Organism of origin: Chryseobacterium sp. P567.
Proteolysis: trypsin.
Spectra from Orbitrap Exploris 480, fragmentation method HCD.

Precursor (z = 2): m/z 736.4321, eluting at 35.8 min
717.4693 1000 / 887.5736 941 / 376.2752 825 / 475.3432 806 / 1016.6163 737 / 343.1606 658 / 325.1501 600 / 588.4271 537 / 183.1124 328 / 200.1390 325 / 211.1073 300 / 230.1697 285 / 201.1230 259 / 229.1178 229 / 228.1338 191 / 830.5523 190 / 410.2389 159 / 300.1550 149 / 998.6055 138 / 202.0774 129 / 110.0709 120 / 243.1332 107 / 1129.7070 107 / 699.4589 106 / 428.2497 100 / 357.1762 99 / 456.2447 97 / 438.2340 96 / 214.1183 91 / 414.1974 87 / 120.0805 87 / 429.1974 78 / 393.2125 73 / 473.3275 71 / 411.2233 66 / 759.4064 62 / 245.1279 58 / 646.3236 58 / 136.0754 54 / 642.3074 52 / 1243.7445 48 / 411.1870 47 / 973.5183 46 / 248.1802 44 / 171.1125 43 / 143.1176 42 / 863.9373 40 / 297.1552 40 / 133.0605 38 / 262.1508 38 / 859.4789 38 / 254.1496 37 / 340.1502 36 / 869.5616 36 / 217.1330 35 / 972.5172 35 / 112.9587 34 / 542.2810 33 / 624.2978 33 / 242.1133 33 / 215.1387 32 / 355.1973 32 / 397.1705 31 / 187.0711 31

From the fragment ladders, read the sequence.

Precursor m/z = 736.4321, charge = 2+, neutral mass = 1470.850 Da.

Beginning at water plus a proton (19.018), read the y ions from the C-terminus:
y1 376.2752: +357.2574 = K(+229.16)
y2 475.3432: +99.0680 = V
y3 588.4271: +113.0839 = L/I
y4 717.4693: +129.0422 = E
y5 830.5523: +113.0830 = L/I
y6 887.5736: +57.0213 = G
y7 1016.6163: +129.0427 = E
y8 1129.7070: +113.0907 = L/I
y9 1243.7445: +114.0375 = N
Subtract the last y ion from the whole peptide (MH+): 228.11 = a gap (could be D + L/I, or E + V, or M + P, in either order)

b-ion ladder, read starting at the N-terminus, from a single proton (1.007):
b2 229.1178: +228.1105 = a gap (could be D + L/I, or E + V, or M + P, in either order)
b3 343.1606: +114.0428 = N
b4 456.2447: +113.0841 = L/I
b 642.3074: +186.0627 = a gap (could be W, or A + D, or E + G, in either order)

Reading, N- to C-terminus: <228.1105>NLEGLELVK[+229.1629] (unresolved stretches are given as masses). Each L may be isoleucine.

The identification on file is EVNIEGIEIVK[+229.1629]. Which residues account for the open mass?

EV weighs 228.111, for the gap of 228.1105.
The peptide's calculated mass is 1470.850 Da.

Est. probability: 0.99
Matched peaks:
- GI-CO internal, 143.1176
- GI internal, 171.1125
- EG internal, 187.0711
- NI-CO internal, 200.1390
- a2+, 201.1230
- b2-H2O+, 211.1073
- VN internal, 214.1183
- IE-CO internal, 215.1387
- NI internal, 228.1338
- b2+, 229.1178
- intact tag, 230.1697
- IE internal, 243.1332
- IEG internal, 300.1550
- b3-H2O+, 325.1501
- b3+, 343.1606
- NIE internal, 357.1762
- y1+, 376.2752
- NIEG internal, 414.1974
- a4+, 428.2497
- EGIE internal, 429.1974
- b4-H2O+, 438.2340
- b4+, 456.2447
- y2+, 475.3432
- y3+, 588.4271
- b6-H2O+, 624.2978
- b6+, 642.3074
- y4-H2O+, 699.4589
- y4+, 717.4693
- y5+, 830.5523
- y6-H2O+, 869.5616
- y6+, 887.5736
- y7-H2O+, 998.6055
- y7+, 1016.6163
- y8+, 1129.7070
- y9+, 1243.7445